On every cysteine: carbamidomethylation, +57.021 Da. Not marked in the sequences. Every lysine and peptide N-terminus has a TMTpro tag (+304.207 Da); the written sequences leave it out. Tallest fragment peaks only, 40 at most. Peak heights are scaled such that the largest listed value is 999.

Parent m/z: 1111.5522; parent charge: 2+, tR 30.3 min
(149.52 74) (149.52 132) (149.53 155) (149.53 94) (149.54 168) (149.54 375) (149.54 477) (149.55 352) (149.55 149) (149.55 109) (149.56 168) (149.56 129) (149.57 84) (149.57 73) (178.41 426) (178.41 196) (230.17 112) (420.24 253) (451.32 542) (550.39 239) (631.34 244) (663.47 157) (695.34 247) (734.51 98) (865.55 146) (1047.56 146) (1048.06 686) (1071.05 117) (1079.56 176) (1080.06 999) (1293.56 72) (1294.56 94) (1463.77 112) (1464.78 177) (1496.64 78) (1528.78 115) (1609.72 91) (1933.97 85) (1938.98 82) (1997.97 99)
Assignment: DM(+15.99)QPSM(+15.99)ESDMALVK - 99%
Elemental formula: C80[13C]14H158N18[15N]4O32S3
Share of listed intensity explained: 31%
Cleavages seen: 7 of 13
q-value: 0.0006
Peak labels:
mz,ion
451.32,y1
420.24,b1
695.34,b3
631.34,b3-CH4SO
550.39,y2
1464.78,y11-CH4SO iso1
1079.56,precursor-CH4SO^2+
663.47,y3
865.55,y5
1463.77,y11-CH4SO
734.51,y4
1294.56,b9-CH4SO iso1
1293.56,b9-CH4SO

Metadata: The sample was taken from Homo sapiens. The sample: strain: HCT116; material: cell lysate; extract: soluble fraction after 48-58 °C heat gradient; multiplexed treatments: water control, O-acetyl-ADP-ribose, ADP-ribose, nicotinamide, NAD, AMP (1 mM each). The enzyme used for digestion was trypsin. Spectra were recorded on Orbitrap Fusion Lumos using HCD fragmentation.